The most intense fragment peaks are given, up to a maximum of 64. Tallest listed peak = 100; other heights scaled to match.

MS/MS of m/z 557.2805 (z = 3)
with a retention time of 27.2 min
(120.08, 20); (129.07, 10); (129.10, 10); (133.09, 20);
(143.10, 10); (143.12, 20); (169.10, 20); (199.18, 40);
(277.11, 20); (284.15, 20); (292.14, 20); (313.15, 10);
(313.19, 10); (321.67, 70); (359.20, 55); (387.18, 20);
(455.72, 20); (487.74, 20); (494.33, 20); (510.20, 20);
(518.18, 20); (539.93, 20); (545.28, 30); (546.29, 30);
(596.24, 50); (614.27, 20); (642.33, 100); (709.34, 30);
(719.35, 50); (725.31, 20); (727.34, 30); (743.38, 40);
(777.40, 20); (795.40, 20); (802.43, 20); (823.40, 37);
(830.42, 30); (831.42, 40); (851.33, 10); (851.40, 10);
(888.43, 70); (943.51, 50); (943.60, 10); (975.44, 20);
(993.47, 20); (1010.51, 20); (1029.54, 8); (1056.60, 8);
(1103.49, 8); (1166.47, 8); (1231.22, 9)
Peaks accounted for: 359.20 [y(3) +PSR], 545.28 [y(4) +W], 642.33 [y(5) +P], 321.67 [y(5)++], 743.38 [y(6) +T], 830.42 [y(7) +S], 943.51 [y(8) +L], 1056.60 [y(9) +L], 727.34 [b(7)], 719.35 [y(13)-NH3++], 510.20 [b(5)-NH3], 596.24 [b(6)-H2O], 709.34 [b(7)-H2O], 823.40 [b(8)-NH3], 455.72 [b(9)-NH3++]
Candidates:
* QSSSHSLLSTPWPSR [almost certain, 99%]
Mods: none | Molecular formula: C72H112N22O24 | Theoretical neutral mass: 1668.8220 Da | Share of listed intensity explained: 47% | Residues the ladder does not order: Q1-S6, P13-R15

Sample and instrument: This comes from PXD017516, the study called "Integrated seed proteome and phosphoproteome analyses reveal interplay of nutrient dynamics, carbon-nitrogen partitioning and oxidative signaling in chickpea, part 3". The specimen is from Cicer arietinum. Protein digestion was performed with trypsin. The mass spectrometer was TripleTOF 6600.